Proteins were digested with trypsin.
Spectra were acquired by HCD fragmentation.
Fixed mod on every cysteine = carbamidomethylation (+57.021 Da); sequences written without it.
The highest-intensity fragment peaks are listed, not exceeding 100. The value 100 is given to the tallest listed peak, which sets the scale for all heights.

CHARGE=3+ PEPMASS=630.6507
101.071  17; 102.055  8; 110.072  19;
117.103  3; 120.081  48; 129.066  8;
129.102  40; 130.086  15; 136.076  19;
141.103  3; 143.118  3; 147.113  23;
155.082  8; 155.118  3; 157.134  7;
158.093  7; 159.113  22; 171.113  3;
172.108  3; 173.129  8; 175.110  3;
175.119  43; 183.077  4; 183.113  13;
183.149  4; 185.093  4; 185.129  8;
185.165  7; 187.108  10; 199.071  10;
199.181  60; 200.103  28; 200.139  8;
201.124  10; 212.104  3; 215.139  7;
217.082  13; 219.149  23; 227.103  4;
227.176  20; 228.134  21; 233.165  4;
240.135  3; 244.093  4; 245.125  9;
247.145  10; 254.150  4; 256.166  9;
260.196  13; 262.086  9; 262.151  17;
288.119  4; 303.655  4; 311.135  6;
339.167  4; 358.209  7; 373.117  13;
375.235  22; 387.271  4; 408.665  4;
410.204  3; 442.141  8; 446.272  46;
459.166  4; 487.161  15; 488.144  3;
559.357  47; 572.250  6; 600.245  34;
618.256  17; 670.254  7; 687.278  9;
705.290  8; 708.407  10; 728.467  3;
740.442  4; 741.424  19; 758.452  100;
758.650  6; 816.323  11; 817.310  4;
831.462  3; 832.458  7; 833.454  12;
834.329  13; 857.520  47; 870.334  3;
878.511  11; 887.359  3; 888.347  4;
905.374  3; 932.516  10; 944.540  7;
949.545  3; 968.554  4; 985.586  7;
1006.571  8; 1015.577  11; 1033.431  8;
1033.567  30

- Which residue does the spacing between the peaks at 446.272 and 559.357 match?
  The observed gap, 113.085, agrees with the residue mass of leucine or isoleucine (L/I), 113.084.

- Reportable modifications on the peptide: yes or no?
  Yes. What should be reported: oxidation on M3.

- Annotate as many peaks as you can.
  y1 +R = 175.119 | y2 +S = 262.151 | y3 +L = 375.235 | y4 +A = 446.272 | y5 +L = 559.357 | y7 +QA = 758.452 | y8 +V = 857.520 | y9 +Q = 985.586 | b2 +EN = 244.093 | b5 +M[Oxidation]NL = 618.256 | b6 +S = 705.290 | b7 +E = 834.329 | b8 +A = 905.374 | b9 +Q = 1033.431 | y1-17 = 158.093 | y2-17 = 245.125 | y3-17 = 358.209 | y7-18 = 740.442 | y7-17 = 741.424 | y9-17 = 968.554 | b3-18 = 373.117 | b4-18 = 487.161 | b4-17 = 488.144 | b5-18 = 600.245 | b6-18 = 687.278 | b7-18 = 816.323 | b7-17 = 817.310 | b8-18 = 887.359 | b8-17 = 888.347 | a1 = 102.055 | internal-AL-28 = 157.134 | internal-AQ-28 = 172.108 | internal-LS-28 = 173.129 | internal-LS-18 = 183.113 | internal-AL = 185.129 | internal-SE-18 = 199.071 | internal-AQ = 200.103 | internal-NL-28 = 200.139 | internal-LS = 201.124 | internal-SE = 217.082 | internal-NL = 228.134 | internal-ALA = 256.166 | internal-NM[Oxidation] = 262.086 | internal-SEA = 288.119 | Imm-Q = 101.071

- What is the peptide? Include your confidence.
  ENM[Oxidation]NLSEAQVQALALSR
ID confidence: very high, 99%

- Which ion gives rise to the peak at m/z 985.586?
  The peak at m/z 985.586 is y9: the last 9 residues (QVQALALSR), charge 1+.

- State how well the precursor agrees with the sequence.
  The calculated m/z is 630.6510, so the error is -0.5 ppm.